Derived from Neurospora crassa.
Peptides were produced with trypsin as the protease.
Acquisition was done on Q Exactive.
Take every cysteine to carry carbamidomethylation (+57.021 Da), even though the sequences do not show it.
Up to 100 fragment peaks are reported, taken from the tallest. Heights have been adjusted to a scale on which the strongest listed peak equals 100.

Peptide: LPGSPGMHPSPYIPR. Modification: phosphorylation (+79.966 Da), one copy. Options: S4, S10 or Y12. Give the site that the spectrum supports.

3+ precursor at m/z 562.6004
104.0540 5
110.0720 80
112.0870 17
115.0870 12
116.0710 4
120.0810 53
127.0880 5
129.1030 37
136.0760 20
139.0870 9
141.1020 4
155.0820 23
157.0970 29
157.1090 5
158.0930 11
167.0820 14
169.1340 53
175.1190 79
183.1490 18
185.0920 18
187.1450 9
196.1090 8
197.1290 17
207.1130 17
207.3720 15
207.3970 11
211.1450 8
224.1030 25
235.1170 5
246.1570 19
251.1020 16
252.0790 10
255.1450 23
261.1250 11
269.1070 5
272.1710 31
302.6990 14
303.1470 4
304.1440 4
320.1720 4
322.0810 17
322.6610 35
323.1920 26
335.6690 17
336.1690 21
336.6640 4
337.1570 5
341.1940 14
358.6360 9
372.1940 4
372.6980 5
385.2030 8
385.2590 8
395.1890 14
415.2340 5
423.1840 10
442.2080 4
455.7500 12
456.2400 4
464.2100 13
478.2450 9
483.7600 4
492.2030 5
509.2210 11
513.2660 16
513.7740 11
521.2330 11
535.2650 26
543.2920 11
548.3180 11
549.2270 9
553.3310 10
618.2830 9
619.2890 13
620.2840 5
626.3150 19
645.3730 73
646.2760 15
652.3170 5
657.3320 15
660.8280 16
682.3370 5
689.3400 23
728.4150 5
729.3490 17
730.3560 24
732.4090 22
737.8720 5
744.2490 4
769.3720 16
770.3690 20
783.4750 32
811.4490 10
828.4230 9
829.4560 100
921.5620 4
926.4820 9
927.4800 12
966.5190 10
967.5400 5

Site = S4; peptide = LPGS(ph)PGMHPSPYIPR. Ion evidence (y(11)(2+) at 626.3150, y(6) at 732.4090 and y(7) at 829.4560) fits S4, not S10. The assignment to S4 agrees with y(5)(2+) at 323.1920, y(5) at 645.3730 and y(7) at 829.4560, while the assignment to Y12 does not.

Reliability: very strong, 99%
What each peak is: imm(M) = 104.0540; imm(H) = 110.0720; imm(R-NH3) = 112.0870; imm(Y) = 136.0760; y(1)-H2O = 157.1090; y(1)-NH3 = 158.0930; y(1) = 175.1190; a(2) = 183.1490; b(2) = 211.1450; y(2)-NH3 = 255.1450; y(2) = 272.1710; int PGS(ph) = 322.0810; y(5)(2+) = 323.1920; y(3) = 385.2590; y(7)(2+) = 415.2340; int PGMH = 423.1840; y(8)(2+) = 483.7600; y(4) = 548.3180; y(11)(2+) = 626.3150; y(5) = 645.3730; y(12)-H3PO4(2+) = 660.8280; y(13)-H3PO4(2+) = 689.3400; y(6) = 732.4090; y(14)-H3PO4(2+) = 737.8720; y(7)-H2O = 811.4490; y(7) = 829.4560; y(8) = 966.5190